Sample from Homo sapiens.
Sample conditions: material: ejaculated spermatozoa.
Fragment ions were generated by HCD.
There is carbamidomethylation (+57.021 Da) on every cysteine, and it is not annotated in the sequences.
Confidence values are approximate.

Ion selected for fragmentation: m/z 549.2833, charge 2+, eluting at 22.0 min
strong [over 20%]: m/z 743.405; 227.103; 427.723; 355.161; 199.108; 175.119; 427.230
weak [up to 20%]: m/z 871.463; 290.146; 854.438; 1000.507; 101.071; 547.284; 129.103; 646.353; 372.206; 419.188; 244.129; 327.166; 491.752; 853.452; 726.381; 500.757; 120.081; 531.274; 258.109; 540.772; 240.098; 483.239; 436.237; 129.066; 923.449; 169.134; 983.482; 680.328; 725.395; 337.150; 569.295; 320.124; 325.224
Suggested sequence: PEQPVKEDR - confident, 99%
Modified residues: none
Chemical formula: C46H76N14O17
Precursor mass error: +0.7 ppm
From protein: A-kinase anchor protein 3 (AKAP3, O75969)
Residues: 618-626
Species: Homo sapiens
Observed mass: 1096.552 Da
Order not shown by the fragments: none
Annotated peaks: 743.405 y6 | 227.103 b2 | 427.723 y7-NH3++ | 355.161 b3 | 199.108 a2 | 175.119 y1 | 427.230 y7-H2O++ | 871.463 y7 | 290.146 y2 | 854.438 y7-NH3 | 1000.507 y8 | 101.071 immonium Q | 547.284 y4 | 646.353 y5 | 372.206 y6++ | 419.188 y3 | 327.166 a3 | 491.752 y8-H2O++ | 853.452 y7-H2O | 726.381 y6-NH3 | 500.757 y8++ | 258.109 int EQ | 540.772 precursor-NH3++ | 240.098 int EQ-H2O | 436.237 y7++ | 923.449 b8 | 983.482 y8-NH3 | 725.395 y6-H2O | 337.150 b3-H2O | 569.295 int PVKED | 325.224 int PVK